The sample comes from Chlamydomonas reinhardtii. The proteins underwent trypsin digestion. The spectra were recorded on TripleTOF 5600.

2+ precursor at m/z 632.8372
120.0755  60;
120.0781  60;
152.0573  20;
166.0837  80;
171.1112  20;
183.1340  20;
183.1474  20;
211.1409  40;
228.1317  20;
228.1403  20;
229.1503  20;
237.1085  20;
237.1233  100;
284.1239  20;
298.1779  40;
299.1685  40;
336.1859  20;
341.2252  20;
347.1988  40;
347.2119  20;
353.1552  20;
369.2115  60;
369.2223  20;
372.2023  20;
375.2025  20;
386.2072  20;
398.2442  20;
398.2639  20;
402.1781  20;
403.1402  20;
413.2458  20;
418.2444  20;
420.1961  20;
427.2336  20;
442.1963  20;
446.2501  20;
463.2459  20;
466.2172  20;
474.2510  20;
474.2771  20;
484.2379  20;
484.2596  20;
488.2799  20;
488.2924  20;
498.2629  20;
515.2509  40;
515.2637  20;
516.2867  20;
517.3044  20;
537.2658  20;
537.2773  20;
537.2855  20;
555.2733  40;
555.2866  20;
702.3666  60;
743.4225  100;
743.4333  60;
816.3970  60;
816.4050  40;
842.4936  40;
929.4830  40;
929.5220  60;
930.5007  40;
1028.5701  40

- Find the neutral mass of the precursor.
  Neutral mass = 2 × (m/z − 1.00728) = 1263.660 Da.

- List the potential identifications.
  ADPISAFGGIVAF
How sure: secure
Alternative assignments: nothing close

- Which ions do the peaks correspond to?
  237.1233: y2 | 166.0837: y1 | 120.0781: imm(F) | 369.2115: internal PISA | 816.3970: b9 | 298.1779: internal PIS | 555.2733: b6 | 929.4830: b10 | 228.1317: internal GGI | 284.1239: b3 | 336.1859: y3 | 375.2025: internal FGGI | 484.2379: b5 | 537.2658: b6-H2O

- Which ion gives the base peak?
  m/z 237.1233, ion y2, the last 2 residues (AF), charge 1+.